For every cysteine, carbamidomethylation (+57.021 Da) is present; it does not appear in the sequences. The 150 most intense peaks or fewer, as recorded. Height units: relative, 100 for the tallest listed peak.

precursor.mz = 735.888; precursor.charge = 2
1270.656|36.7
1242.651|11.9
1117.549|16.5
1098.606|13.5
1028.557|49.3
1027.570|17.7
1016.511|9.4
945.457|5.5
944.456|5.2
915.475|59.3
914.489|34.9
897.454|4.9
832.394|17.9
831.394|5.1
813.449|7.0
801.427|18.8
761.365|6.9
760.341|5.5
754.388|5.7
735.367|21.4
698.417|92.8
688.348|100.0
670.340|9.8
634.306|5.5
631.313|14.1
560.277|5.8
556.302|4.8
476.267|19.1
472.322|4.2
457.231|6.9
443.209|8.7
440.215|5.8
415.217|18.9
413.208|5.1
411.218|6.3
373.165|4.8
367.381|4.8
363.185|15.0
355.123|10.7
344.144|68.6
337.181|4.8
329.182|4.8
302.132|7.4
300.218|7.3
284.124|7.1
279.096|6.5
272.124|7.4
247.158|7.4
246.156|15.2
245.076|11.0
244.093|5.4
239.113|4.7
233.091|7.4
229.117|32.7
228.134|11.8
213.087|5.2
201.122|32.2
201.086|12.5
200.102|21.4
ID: VEDVLNIPDLSEK [high, 99%]
Explained intensity: 49%
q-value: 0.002
Protein: Photosystem II extrinsic protein U (psbU, P74765)
Position in protein: 93-105
Precursor neutral mass: 1469.761 Da
Cleavage: one end was not made by the enzyme
Order taken from the database: V1-E2, P8-D9, S11-K13
Fragment ions: a2+ 201.122 | internal-PD 213.087 | internal-LN 228.134 | b2+ 229.117 | internal-ED 245.076 | b3+ 344.144 | y3+ 363.185 | a4+ 415.217 | b4+ 443.209 | y4+ 476.267 | b5+ 556.302 | b6+ 670.340 | y6+ 688.348 | y7+ 801.427 | y8-H2O+ 897.454 | y8+ 915.475 | y9+ 1028.557 | y11+ 1242.651

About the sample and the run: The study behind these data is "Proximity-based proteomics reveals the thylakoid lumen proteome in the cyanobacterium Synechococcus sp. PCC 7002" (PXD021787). Species listed for the study: Synechococcus sp. and Picosynechococcus sp. PCC 7002. Experimental condition: strain: PCC 7002; material: cells; medium: A+ medium, 37 °C, continuous light; treatment: biotin-phenol 2.5 mM 30 min then H2O2 10 mM 1 min (APEX2 labelling); extract: streptavidin enrichment of biotinylated proteins, on-bead trypsin digest. Digestion: trypsin. The instrument was Q Exactive HF-X. Peaks come from MaxQuant's processed lists, in which most multiply charged fragments are given as 1+.